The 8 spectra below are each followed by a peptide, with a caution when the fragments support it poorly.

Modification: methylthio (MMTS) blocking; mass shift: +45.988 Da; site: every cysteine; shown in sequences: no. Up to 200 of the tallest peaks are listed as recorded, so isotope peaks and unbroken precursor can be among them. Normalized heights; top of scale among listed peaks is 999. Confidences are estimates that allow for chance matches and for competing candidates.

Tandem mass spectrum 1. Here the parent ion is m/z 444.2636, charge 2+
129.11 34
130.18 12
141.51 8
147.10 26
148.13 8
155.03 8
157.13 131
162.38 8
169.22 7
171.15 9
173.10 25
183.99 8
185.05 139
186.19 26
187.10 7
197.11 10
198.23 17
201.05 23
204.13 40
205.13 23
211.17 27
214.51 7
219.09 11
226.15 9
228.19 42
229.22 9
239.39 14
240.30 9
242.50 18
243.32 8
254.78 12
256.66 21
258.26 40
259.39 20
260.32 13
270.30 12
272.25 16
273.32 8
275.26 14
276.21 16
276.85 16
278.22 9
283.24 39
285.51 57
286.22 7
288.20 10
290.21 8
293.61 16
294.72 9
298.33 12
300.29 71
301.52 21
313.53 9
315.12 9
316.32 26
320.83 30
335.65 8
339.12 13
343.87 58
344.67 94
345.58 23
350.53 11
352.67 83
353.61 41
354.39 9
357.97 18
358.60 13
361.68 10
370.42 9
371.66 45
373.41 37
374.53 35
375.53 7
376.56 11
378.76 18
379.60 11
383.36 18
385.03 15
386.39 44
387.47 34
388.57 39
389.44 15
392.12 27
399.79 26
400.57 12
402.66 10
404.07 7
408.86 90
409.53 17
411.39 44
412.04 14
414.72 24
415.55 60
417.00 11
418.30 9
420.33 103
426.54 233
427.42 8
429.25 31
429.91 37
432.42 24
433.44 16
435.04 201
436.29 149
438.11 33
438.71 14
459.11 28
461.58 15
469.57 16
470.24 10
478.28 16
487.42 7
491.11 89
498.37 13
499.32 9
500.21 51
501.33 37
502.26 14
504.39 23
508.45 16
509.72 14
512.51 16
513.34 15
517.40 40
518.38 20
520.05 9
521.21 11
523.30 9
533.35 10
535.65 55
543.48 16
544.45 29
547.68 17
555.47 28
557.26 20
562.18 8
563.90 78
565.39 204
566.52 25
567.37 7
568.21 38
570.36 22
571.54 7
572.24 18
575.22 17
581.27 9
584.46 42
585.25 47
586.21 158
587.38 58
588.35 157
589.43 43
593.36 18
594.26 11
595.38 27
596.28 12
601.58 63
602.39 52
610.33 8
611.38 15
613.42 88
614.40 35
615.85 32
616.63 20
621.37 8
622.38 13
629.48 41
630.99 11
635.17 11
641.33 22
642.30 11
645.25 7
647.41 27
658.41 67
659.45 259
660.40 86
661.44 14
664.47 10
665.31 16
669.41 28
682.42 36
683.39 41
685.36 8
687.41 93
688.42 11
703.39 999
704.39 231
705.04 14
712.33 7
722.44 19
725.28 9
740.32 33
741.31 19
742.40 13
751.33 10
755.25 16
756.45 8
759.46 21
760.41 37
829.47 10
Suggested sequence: AIDAEIKK (confidence 0.99)
Chemical formula: C39H70N10O13; Protein: Pyruvate dehydrogenase E1 component subunit alpha (BEMITA_LOCUS6474, A0A9P0F3K3); Species: Bemisia tabaci; Neutral mass: 886.513 Da
Marked peaks: 703.39 [y6], 704.39 [y6 isotope], 435.04 [precursor-18^2+], 588.35 [y5], 185.05 [b2], 157.13 [a2], 408.86 [y7^2+], 613.42 [b6], 352.67 [y6^2+], 300.29 [b3], 589.43 [y5 isotope], 517.40 [y4], 614.40 [b6 isotope], 595.38 [b6-18], 147.10 [y1], 570.36 [y5-18], 596.28 [b6-18 isotope], 571.54 [y5-18 isotope]

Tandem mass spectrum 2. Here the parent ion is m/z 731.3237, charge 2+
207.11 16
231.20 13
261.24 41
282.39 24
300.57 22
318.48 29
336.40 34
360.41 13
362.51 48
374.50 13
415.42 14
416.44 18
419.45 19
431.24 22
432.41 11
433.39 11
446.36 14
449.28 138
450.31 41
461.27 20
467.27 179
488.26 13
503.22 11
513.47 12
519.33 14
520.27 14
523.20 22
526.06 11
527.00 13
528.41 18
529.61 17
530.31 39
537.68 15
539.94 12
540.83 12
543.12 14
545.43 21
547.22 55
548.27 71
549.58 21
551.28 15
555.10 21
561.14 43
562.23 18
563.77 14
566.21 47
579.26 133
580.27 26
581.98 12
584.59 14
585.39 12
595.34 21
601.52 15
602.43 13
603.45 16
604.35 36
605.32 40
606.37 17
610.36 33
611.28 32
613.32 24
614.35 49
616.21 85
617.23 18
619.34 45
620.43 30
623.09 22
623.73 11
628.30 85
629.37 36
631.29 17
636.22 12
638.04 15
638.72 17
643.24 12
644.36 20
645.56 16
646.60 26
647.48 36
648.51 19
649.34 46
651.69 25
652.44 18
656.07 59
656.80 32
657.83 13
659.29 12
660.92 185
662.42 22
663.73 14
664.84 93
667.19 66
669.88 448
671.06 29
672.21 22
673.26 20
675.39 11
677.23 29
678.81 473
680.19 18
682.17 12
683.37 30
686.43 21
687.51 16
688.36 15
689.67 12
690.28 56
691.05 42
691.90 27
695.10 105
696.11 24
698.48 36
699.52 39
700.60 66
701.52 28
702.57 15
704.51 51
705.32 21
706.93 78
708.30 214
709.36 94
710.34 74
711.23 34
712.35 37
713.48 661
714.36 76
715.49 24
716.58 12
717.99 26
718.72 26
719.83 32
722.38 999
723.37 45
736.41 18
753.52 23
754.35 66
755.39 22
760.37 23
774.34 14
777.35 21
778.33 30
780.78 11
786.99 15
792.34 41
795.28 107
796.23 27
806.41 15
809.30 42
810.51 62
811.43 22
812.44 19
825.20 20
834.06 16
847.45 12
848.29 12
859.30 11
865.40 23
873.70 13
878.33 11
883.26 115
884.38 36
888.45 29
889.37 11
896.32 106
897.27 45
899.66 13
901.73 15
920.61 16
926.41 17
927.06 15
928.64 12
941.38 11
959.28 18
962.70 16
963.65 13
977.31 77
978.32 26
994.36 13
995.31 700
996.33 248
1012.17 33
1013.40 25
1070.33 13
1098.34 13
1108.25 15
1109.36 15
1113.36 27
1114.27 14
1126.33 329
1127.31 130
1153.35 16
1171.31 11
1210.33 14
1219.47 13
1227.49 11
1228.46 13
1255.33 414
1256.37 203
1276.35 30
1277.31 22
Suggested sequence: GKYTEESTVMETS (confidence 0.99)
Chemical formula: C60H96N14O26S; Protein: KOW domain-containing protein (BEMITA_LOCUS10069, A0A9P0F6S7); Species: Bemisia tabaci; Neutral mass: 1460.633 Da
Marked peaks: 722.38 [precursor-18^2+], 995.31 [b9], 678.81 [b12^2+], 669.88 [b12-18^2+], 1255.33 [b11], 1126.33 [b10], 996.33 [b9 isotope], 708.30 [b6], 1256.37 [b11 isotope], 467.27 [y4], 579.26 [b5], 1127.31 [b10 isotope], 883.26 [y8], 795.28 [b7], 896.32 [b8], 709.36 [b6 isotope], 628.30 [b11^2+], 977.31 [b9-18], 667.19 [y6], 754.35 [y7], 690.28 [b6-18], 566.21 [y5], 897.27 [b8 isotope], 561.14 [b5-18], 884.38 [y8 isotope], 778.33 [b7-17], 1276.35 [y11], 796.23 [b7 isotope], 1113.36 [y10], 580.27 [b5 isotope], 1277.31 [y11 isotope], 755.39 [y7 isotope], 777.35 [b7-18], 1114.27 [y10 isotope]

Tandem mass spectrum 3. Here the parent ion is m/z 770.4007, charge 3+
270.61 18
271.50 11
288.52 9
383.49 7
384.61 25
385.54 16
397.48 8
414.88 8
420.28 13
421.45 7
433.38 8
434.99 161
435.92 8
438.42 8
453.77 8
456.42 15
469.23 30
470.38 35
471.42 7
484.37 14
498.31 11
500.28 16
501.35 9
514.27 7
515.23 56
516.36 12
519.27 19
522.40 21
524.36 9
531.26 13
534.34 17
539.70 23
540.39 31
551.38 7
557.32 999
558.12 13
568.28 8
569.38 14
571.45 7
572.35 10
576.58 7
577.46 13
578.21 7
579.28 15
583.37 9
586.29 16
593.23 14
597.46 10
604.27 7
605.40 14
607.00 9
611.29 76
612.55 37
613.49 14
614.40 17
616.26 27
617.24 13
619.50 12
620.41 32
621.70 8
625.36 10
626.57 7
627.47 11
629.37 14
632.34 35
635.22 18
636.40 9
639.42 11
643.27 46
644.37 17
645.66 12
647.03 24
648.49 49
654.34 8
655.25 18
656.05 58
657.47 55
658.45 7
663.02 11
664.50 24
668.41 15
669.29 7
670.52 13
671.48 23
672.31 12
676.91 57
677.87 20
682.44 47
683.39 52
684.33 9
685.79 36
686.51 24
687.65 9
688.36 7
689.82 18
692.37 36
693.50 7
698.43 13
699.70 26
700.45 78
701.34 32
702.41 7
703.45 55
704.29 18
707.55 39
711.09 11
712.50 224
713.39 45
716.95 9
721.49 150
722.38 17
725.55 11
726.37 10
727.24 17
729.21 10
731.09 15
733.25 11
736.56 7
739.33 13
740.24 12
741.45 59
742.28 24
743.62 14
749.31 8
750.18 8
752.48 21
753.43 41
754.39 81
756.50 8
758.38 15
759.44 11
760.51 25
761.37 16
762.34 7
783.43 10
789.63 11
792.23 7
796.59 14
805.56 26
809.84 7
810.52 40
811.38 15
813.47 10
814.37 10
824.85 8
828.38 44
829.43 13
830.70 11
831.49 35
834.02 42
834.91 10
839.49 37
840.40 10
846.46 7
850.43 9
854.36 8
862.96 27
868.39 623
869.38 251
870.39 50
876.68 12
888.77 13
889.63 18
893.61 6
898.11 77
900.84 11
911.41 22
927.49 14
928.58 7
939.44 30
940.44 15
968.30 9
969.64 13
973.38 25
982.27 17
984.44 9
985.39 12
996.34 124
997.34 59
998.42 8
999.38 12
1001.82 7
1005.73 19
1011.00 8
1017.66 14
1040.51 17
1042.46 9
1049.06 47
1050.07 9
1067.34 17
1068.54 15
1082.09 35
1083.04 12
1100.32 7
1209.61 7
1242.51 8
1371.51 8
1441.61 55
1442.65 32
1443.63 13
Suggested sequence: TKLASMPSGGAVAAAGAPAGGAPAAEK (confidence 0.99)
Chemical formula: C98H165N29O33S; Protein: Large ribosomal subunit protein P2 (BEMITA_LOCUS4854, A0A9P0EZK1); Species: Bemisia tabaci; Neutral mass: 2308.180 Da
Marked peaks: 868.39 [y10], 869.38 [y10 isotope], 712.50 [b17-18^2+], 434.99 [y10^2+], 721.49 [b17^2+], 996.34 [y12], 754.39 [y9-17], 700.45 [y8], 898.11 [b22^2+], 997.34 [y12 isotope], 515.23 [y5], 657.47 [b15^2+], 1441.61 [b17], 643.27 [y7], 834.02 [b20^2+], 839.49 [y21^2+], 685.79 [b16^2+], 1082.09 [b26^2+], 632.34 [b6], 1442.65 [b17 isotope], 939.44 [y11], 805.56 [b19^2+], 644.37 [y7 isotope], 940.44 [y11 isotope], 516.36 [y5 isotope]

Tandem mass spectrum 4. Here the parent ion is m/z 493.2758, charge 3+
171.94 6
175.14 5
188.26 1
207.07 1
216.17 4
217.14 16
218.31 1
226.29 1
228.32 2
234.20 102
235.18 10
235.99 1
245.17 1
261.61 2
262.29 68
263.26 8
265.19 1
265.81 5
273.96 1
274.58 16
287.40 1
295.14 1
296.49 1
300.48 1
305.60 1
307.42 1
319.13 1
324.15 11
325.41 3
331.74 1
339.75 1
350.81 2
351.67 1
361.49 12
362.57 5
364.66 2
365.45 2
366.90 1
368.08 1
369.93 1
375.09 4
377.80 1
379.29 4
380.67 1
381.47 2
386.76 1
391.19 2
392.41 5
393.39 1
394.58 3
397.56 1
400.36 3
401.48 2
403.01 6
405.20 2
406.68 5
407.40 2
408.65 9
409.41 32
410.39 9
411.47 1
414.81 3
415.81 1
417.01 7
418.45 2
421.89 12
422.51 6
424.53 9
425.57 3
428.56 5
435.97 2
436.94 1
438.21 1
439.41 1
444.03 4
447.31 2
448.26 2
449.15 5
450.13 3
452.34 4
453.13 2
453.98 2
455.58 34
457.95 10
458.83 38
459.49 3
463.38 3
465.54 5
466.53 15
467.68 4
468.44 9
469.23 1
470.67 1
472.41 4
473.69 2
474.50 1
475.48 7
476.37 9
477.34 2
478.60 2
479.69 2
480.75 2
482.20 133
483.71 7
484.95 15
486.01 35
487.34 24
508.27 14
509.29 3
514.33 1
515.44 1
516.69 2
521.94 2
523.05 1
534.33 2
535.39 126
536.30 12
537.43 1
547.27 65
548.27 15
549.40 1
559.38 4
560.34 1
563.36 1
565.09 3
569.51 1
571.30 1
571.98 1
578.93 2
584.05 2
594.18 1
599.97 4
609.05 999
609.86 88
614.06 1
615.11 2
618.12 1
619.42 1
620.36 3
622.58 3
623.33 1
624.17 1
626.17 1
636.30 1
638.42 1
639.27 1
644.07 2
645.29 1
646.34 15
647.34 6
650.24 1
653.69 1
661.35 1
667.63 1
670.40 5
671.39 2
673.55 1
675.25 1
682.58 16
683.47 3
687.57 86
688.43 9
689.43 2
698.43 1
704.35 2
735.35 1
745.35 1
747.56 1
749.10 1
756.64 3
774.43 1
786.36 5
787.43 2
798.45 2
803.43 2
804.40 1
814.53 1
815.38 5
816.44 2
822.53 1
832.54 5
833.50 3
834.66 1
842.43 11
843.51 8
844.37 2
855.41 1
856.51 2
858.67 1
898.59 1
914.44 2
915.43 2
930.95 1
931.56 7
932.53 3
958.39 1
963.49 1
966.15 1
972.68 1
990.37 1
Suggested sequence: NFFVKPVVWWR (confidence 0.99)
Chemical formula: C76H104N18O13; Protein: NADH dehydrogenase [ubiquinone] 1 beta subcomplex subunit 10 (BEMITA_LOCUS7303, A0A9P0ABR3); Species: Bemisia tabaci; Neutral mass: 1476.806 Da
Marked peaks: 609.05 [y9^2+], 535.39 [y8^2+], 234.20 [a2], 262.29 [b2], 547.27 [y3], 486.01 [y7^2+], 455.58 [y10^3+], 487.34 [precursor-18^3+], 548.27 [y3 isotope]

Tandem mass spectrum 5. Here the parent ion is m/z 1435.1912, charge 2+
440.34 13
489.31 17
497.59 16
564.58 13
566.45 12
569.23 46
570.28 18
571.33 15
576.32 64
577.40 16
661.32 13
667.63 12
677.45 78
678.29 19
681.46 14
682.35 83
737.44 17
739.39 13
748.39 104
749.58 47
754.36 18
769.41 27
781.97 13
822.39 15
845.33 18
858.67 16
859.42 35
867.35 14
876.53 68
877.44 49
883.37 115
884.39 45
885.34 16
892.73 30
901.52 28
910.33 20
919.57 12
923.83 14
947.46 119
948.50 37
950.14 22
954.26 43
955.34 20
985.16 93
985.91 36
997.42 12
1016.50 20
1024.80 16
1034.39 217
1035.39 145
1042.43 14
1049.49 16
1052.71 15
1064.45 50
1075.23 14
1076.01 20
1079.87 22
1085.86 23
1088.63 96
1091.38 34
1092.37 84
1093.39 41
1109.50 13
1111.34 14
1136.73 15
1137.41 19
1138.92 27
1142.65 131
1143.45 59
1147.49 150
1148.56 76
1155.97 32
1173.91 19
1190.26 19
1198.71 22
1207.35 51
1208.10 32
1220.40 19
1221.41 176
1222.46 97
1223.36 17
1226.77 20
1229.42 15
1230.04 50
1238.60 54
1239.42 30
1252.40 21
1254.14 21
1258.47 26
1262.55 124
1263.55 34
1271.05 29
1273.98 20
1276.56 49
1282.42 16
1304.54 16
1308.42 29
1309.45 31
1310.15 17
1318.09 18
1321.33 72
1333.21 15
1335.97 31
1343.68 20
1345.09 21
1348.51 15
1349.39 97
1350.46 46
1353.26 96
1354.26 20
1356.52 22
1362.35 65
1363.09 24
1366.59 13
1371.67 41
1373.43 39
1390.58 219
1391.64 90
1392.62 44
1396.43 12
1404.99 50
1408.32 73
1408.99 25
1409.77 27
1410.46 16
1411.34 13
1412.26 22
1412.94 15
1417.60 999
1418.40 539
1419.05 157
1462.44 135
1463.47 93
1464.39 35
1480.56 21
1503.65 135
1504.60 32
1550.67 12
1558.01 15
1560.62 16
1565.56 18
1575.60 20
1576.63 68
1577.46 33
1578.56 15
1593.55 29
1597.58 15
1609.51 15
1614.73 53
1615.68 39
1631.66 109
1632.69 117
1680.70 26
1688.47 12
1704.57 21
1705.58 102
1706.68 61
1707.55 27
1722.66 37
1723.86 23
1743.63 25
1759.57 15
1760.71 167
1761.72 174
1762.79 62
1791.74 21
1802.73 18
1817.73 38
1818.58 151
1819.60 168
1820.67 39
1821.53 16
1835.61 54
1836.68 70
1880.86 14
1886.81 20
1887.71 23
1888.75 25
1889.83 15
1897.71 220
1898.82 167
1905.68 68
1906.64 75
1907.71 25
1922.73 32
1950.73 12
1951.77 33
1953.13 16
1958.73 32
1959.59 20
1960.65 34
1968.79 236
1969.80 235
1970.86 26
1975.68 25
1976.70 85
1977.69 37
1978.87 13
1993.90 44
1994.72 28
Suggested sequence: QAEQELSDAHEQLNELSAQATSISAAK (confidence 0.99)
Chemical formula: C118H193N35O48; Protein: Myosin heavy chain, muscle (BEMITA_LOCUS1370, A0A9P0A0Z4); Species: Bemisia tabaci; Neutral mass: 2868.368 Da
Marked peaks: 1968.79 [y19], 1969.80 [y19 isotope], 1897.71 [y18], 1390.58 [y14], 1034.39 [y11], 1221.41 [b11-17], 1761.72 [y17 isotope], 1819.60 [b16-17 isotope], 1760.71 [y17], 1898.82 [y18 isotope], 1818.58 [b16-17], 1147.49 [y12], 1035.39 [y11 isotope], 1462.44 [b13-17], 1503.65 [y15], 1142.65 [y22^2+], 947.46 [y10], 1632.69 [y16 isotope], 883.37 [b8-18], 1631.66 [y16], 748.39 [y8], 1705.58 [b15-17], 1222.46 [b11-17 isotope], 1349.39 [b12-17], 985.16 [y19^2+], 1463.47 [b13-17 isotope], 1391.64 [y14 isotope], 1976.70 [b18-17], 1092.37 [b10-17], 682.35 [b6-17], 1148.56 [y12 isotope], 1906.64 [b17-17 isotope], 1836.68 [b16 isotope], 1905.68 [b17-17], 1576.63 [b14-17], 876.53 [y9], 576.32 [y6], 1706.68 [b15-17 isotope], 1835.61 [b16], 1614.73 [y16-17], 1276.56 [y13], 877.44 [y9 isotope], 749.58 [y8 isotope], 1350.46 [b12-17 isotope], 569.23 [b5-17], 1993.90 [b18], 954.26 [b9-18], 1093.39 [b10-17 isotope], 1615.68 [y16-17 isotope], 1817.73 [b16-18], 1977.69 [b18-17 isotope], 1722.66 [b15], 948.50 [y10 isotope], 1091.38 [b10-18], 1951.77 [y19-17], 1577.46 [b14-17 isotope], 1922.73 [b17], 1504.60 [y15 isotope], 1593.55 [b14], 1994.72 [b18 isotope], 1258.47 [y13-18], 1975.68 [b18-18], 1704.57 [b15-18], 570.28 [b5-17 isotope], 577.40 [y6 isotope]

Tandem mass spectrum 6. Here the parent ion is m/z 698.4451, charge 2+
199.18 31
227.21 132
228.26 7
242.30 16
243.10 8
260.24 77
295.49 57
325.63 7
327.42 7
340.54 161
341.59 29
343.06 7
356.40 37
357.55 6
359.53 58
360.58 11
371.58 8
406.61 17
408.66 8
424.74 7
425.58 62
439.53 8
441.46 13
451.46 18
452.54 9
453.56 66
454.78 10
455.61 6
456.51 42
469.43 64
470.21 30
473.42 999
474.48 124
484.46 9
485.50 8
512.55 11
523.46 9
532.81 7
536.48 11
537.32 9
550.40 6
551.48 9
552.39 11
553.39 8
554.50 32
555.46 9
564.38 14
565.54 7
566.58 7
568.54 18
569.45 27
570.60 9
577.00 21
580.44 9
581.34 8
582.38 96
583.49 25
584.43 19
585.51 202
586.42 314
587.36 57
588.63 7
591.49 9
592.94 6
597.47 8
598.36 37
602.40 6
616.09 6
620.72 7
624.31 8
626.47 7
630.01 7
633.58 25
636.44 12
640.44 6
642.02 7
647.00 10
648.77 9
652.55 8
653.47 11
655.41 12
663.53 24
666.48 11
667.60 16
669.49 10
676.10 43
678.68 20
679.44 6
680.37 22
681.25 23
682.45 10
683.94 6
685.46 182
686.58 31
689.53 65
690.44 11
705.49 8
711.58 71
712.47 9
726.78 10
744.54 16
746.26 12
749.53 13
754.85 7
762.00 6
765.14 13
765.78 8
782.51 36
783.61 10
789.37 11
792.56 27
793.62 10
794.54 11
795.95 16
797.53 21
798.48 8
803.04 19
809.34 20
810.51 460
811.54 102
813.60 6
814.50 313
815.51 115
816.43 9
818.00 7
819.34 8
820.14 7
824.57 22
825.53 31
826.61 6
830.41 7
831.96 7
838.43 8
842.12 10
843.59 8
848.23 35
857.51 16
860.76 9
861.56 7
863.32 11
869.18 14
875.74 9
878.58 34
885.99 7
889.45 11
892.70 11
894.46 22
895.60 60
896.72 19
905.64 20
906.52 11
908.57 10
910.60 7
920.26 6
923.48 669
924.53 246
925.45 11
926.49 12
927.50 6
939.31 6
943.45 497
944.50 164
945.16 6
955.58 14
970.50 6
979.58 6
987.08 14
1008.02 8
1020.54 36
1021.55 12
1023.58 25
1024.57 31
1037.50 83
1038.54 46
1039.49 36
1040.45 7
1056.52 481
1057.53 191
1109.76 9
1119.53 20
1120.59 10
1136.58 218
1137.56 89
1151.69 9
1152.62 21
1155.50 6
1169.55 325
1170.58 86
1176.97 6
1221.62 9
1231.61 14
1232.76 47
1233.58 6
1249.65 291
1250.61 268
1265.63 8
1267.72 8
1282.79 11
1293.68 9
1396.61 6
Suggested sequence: LLILEEVLNVIK (confidence 0.99)
Chemical formula: C66H118N14O18; Protein: 4-aminobutyrate aminotransferase (BEMITA_LOCUS2163, A0A9P0A243); Species: Bemisia tabaci; Neutral mass: 1394.876 Da
Marked peaks: 473.42 [y4], 923.48 [b8], 943.45 [y8], 1056.52 [y9], 810.51 [b7], 1169.55 [y10], 586.42 [y5], 814.50 [y7], 1249.65 [b11], 1250.61 [b11 isotope], 924.53 [b8 isotope], 1136.58 [b10], 585.51 [y10^2+], 1057.53 [y9 isotope], 685.46 [y6], 944.50 [y8 isotope], 340.54 [b3], 227.21 [b2], 474.48 [y4 isotope], 815.51 [y7 isotope], 811.54 [b7 isotope], 582.38 [b5], 1137.56 [b10 isotope], 1170.58 [y10 isotope], 1037.50 [b9], 260.24 [y2], 711.58 [b6], 689.53 [precursor-18^2+], 895.60 [a8], 587.36 [y5 isotope], 1232.76 [b11-17], 1020.54 [b9-17], 782.51 [a7], 554.50 [a5], 686.58 [y6 isotope], 199.18 [a2], 569.45 [y5-17], 792.56 [b7-18], 583.49 [b5 isotope], 797.53 [y7-17], 1152.62 [y10-17], 905.64 [b8-18], 1021.55 [b9-17 isotope], 906.52 [b8-18 isotope], 793.62 [b7-18 isotope], 712.47 [b6 isotope], 570.60 [y5-17 isotope], 798.48 [y7-17 isotope], 1233.58 [b11-17 isotope]

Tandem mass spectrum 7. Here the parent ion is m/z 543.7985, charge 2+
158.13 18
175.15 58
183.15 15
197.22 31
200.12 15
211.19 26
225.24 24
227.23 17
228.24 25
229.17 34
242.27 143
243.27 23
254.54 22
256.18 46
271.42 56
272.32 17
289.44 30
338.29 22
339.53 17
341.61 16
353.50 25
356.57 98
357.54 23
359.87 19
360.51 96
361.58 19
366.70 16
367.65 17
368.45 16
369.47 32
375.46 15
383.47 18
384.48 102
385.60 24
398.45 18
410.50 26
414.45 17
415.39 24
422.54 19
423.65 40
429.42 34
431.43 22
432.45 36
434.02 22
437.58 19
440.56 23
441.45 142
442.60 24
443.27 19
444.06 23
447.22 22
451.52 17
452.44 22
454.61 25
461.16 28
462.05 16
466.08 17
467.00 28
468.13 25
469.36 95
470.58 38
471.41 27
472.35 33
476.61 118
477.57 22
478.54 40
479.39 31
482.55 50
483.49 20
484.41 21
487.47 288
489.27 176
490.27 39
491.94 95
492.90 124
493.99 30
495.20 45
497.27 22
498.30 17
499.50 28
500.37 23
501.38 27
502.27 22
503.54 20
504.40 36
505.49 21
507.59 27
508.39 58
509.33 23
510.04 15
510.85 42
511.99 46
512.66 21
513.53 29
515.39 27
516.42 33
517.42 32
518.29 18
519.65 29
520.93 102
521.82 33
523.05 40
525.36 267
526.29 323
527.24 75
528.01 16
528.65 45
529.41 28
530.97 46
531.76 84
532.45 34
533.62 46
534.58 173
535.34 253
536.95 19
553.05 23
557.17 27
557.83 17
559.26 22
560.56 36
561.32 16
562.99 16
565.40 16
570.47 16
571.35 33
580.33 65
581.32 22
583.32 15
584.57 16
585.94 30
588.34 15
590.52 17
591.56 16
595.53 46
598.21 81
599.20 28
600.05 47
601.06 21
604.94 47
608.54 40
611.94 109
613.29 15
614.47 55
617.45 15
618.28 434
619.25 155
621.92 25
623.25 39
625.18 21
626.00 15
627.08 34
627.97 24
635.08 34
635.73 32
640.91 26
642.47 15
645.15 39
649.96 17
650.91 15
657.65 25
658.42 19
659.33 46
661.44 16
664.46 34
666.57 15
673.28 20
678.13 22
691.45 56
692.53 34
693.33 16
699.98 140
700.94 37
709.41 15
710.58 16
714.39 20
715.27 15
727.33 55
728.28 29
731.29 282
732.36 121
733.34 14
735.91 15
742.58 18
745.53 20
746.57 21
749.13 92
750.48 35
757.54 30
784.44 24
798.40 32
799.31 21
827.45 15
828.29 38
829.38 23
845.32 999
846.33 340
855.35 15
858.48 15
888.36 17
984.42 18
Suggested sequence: LKNIEEAGGR (confidence 0.99)
Chemical formula: C45H79N15O16; Protein: Peptidase C45 hydrolase domain-containing protein (BEMITA_LOCUS4792, A0A9P0A8Y0); Species: Bemisia tabaci; Neutral mass: 1085.582 Da
Marked peaks: 845.32 [y8], 618.28 [y6], 846.33 [y8 isotope], 487.47 [y9^2+], 731.29 [y7], 489.27 [y5], 534.58 [precursor-18^2+], 619.25 [y6 isotope], 242.27 [b2], 441.45 [a4], 732.36 [y7 isotope], 469.36 [b4], 598.21 [b5], 175.15 [y1], 727.33 [b6], 490.27 [y5 isotope], 798.40 [b7], 728.28 [b6 isotope], 599.20 [b5 isotope], 225.24 [b2-17], 338.29 [b3-18], 799.31 [b7 isotope]

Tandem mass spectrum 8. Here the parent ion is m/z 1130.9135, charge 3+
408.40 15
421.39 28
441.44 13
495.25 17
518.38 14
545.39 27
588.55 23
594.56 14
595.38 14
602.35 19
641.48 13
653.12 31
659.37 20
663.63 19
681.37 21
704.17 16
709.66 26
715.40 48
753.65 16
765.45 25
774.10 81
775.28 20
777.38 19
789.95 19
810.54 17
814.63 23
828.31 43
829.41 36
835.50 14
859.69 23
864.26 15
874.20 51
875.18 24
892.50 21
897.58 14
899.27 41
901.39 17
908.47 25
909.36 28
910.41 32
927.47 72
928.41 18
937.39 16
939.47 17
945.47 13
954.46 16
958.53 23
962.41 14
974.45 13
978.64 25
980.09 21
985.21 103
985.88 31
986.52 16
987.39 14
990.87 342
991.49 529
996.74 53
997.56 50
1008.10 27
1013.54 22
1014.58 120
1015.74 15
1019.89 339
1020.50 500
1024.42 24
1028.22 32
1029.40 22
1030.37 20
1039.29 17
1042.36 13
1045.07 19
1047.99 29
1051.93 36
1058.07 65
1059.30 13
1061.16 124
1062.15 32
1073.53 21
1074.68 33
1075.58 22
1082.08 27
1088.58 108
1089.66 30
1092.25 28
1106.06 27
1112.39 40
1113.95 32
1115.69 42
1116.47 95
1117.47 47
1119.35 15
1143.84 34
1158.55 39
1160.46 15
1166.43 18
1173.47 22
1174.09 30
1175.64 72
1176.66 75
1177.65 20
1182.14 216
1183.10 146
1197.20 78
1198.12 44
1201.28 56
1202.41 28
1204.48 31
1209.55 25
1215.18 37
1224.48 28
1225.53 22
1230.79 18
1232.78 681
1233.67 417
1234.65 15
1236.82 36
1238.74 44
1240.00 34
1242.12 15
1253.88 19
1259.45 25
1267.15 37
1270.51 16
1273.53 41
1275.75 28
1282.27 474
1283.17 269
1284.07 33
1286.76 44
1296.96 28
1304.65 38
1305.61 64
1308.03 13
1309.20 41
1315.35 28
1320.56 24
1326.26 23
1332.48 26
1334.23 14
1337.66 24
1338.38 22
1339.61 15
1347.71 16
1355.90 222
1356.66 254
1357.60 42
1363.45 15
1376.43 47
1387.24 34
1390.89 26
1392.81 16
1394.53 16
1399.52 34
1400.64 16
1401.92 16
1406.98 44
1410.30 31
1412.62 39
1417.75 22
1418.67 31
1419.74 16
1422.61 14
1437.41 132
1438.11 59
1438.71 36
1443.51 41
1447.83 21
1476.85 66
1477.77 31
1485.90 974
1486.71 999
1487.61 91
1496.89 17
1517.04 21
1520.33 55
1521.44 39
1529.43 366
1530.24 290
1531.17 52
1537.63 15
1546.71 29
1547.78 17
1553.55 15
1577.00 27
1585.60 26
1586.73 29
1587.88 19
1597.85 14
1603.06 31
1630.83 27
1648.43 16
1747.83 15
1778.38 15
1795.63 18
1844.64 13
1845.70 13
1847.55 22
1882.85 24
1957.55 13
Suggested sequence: GYISPYFVTNQENMTVELESPYILIVDKK (confidence 0.50) / GYISPYFVTNQENMTVEIESPYILIVDKK (confidence 0.50)
Mass alone cannot separate the I and L versions.
Neutral mass: 3389.719 Da
Marked peaks for the first candidate: 1485.90 [y25^2+], 1232.78 [y21^2+], 991.49 [y8], 1282.27 [b22^2+ or y22^2+], 1529.43 [y26^2+], 990.87 [y25^3+], 1019.89 [y26^3+], 1355.90 [y23^2+], 1182.14 [y20^2+], 1437.41 [y24^2+], 1061.16 [y18^2+], 1088.58 [y9], 985.21 [y25-18^3+ or y25-17^3+], 1116.47 [y19-18^2+ or y19-17^2+], 774.10 [y13^2+], 927.47 [b8], 1175.64 [y10], 874.20 [y15^2+], 715.40 [y6], 1286.76 [y11-18], 828.31 [b7], 1304.65 [y11], 1399.52 [b12], 1089.66 [y9 isotope], 1417.75 [y12], 681.37 [b6], 928.41 [b8 isotope], 1400.64 [b12 isotope]

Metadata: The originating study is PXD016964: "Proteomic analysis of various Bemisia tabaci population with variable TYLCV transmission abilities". Species sampled: Bemisia tabaci. Sample details: material: whole adult insects; medium: cotton seedlings. Proteins were cut into peptides with trypsin. The measurements were made on LTQ Orbitrap Velos. Fragment tolerance: 0.5 m/z.